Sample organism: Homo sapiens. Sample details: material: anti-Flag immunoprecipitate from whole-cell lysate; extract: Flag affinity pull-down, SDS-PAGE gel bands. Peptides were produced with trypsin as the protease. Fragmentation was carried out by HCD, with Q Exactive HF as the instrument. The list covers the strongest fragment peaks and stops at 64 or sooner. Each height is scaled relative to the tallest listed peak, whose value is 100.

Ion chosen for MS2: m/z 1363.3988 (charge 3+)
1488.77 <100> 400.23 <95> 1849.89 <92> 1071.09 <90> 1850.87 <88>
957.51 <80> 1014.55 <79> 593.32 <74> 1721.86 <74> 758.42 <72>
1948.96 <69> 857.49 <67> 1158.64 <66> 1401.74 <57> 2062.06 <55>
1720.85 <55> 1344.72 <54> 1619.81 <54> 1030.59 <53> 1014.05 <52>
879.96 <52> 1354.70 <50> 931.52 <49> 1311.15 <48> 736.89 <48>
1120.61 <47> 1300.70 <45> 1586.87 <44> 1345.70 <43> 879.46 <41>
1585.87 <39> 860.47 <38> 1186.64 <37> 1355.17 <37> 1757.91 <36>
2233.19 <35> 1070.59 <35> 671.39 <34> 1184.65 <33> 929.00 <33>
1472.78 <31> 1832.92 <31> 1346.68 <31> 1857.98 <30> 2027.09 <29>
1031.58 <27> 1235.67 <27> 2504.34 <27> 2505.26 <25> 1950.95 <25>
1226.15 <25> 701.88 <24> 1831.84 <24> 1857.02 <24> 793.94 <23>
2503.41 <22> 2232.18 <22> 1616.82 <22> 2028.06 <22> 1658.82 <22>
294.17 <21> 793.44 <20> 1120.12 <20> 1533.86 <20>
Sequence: RHEGLPGLAVQWGAIGDVGILVETMSTNDTIVSGTLPQR
ID confidence: high, 90%
Chemical formula: C178H291N51O57S
Precursor error: +14.3 ppm
Bond coverage: 25 of 38
Organism: Homo sapiens
Matched peaks: b2 (294.17), y3 (400.23), b5 (593.32), y6 (671.39), b14(2+) (736.89), y7 (758.42), b15(2+) (793.44), b15(2+) iso1 (793.94), y8 (857.49), b8 (860.47), b17(2+) (879.46), b17(2+) iso1 (879.96), b18(2+) (929.00), b9 (931.52), b19(2+) (957.51), b20(2+) (1014.05), b20(2+) iso1 (1014.55), b10 (1030.59), b21(2+) (1070.59), b22(2+) (1120.12), b11 (1158.64), b23(2+) (1184.65), y11 (1186.64), b24-H2O(2+) (1226.15), y12 (1300.70), b12 (1344.72), b13 (1401.74), b14 (1472.78), y14 (1488.77), b15 (1585.87), b15 iso1 (1586.87), y15 (1619.81), y16 (1720.85), y16 iso1 (1721.86), b17 (1757.91), y17 (1849.89), y18 (1948.96), b20 (2027.09), y19 (2062.06), y21 (2232.18), y21 iso1 (2233.19)